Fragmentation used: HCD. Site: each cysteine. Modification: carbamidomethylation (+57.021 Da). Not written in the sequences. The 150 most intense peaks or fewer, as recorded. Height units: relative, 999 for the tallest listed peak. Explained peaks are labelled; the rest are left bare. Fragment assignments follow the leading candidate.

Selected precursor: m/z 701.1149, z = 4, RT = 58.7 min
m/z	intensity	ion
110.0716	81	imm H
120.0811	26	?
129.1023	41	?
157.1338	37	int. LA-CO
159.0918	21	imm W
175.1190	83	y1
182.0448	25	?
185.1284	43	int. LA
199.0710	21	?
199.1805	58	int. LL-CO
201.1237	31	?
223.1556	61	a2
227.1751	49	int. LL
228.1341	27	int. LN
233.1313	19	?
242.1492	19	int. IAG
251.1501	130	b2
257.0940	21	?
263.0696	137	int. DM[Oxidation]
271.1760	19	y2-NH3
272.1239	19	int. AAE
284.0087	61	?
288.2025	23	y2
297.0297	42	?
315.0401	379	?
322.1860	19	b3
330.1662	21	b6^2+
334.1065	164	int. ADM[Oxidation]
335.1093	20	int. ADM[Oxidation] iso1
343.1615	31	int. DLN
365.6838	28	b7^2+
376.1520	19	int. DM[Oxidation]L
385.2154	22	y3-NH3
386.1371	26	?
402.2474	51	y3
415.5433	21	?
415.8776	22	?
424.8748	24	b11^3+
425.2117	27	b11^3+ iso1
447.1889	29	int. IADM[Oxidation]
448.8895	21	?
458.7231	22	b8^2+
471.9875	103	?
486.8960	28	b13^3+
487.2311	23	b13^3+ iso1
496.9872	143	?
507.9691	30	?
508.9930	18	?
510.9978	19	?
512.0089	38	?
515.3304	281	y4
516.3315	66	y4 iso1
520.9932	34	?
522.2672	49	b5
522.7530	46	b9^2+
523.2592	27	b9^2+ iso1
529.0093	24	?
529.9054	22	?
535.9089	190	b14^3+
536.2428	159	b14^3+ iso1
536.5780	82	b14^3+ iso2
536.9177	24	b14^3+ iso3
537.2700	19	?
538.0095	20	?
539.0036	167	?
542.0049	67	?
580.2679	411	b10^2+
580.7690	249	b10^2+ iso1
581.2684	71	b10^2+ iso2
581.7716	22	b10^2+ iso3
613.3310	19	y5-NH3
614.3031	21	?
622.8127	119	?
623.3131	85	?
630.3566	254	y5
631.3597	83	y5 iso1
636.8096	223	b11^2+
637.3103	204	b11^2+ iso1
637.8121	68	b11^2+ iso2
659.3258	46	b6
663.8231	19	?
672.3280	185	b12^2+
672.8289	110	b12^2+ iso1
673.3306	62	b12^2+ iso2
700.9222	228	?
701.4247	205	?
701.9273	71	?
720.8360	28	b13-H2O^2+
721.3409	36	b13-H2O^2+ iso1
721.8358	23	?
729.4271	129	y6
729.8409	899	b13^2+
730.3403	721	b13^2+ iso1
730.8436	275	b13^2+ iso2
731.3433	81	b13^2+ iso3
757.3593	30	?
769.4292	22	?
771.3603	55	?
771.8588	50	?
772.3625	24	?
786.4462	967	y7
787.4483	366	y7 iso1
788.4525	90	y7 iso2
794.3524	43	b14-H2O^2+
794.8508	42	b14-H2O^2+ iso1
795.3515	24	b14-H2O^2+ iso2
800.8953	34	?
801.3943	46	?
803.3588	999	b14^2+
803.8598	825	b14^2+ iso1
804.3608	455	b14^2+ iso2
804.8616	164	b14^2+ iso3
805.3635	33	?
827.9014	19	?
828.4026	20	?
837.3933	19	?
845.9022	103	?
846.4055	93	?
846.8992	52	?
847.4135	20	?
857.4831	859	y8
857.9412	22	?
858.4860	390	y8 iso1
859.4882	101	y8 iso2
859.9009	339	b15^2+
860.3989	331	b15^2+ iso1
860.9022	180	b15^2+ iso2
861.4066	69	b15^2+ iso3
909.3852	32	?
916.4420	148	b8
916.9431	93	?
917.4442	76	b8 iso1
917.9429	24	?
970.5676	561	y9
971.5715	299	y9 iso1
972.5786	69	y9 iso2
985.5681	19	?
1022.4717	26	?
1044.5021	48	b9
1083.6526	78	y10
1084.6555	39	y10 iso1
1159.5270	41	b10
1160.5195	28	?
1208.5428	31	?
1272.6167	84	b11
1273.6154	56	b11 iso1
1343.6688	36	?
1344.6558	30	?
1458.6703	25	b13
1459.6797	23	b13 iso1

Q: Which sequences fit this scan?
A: HLAAEHAWQDIADM[Oxidation]LLIAGVDLNLR (confident, 99%)